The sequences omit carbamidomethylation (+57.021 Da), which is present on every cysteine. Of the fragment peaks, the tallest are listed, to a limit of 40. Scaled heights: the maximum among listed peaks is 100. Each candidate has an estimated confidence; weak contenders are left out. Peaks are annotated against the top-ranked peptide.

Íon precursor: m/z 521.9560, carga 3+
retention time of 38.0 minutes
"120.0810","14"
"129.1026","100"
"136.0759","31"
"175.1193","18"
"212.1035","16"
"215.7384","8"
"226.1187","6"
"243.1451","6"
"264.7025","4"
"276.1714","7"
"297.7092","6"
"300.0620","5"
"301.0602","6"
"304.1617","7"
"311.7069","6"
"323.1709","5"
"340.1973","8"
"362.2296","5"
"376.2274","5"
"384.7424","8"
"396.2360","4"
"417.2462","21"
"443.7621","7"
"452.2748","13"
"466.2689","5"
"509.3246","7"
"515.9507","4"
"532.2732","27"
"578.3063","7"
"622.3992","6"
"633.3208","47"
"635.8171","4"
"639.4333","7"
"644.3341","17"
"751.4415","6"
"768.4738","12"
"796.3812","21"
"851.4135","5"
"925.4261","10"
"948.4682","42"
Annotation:
* 175.1193 = y_1
* 304.1617 = y_2
* 417.2462 = y_3
* 532.2732 = y_4
* 633.3208 = y_5
* 796.3812 = y_6
* 925.4261 = y_7
* 639.4333 = b_5
* 768.4738 = b_6
* 384.7424 = b_6++
* 466.2689 = b_7++
* 622.3992 = b_5-NH3
* 311.7069 = b_5-NH3++
* 751.4415 = b_6-NH3
* 376.2274 = b_6-NH3++
* 515.9507 = prec-H2O+++
* 136.0759 = immonium Y
Match: KRLLQEYTDIER
Chance of being right: 99%
PTMs: none
Formula: C68H114N20O22
Calculated mass: 1562.8417 Da
Error: +2.9 ppm
Intensity explained: 44%
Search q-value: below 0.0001
Protein match: Photosystem II 11 kDa protein (PSB, D8LJ72)
Residues: 189-200
Organism: Ectocarpus siliculosus

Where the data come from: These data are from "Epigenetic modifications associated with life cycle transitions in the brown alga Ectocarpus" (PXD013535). In terms of species, the sample is from Ectocarpus siliculosus. Sample conditions: strain: Ec32; material: histones from isolated nuclei; extract: acid-extracted histones, SDS-PAGE gel band, protease digest. Enzyme used for proteolysis: trypsin. For these measurements the instrument was Q Exactive HF-X and fragmentation was done by HCD.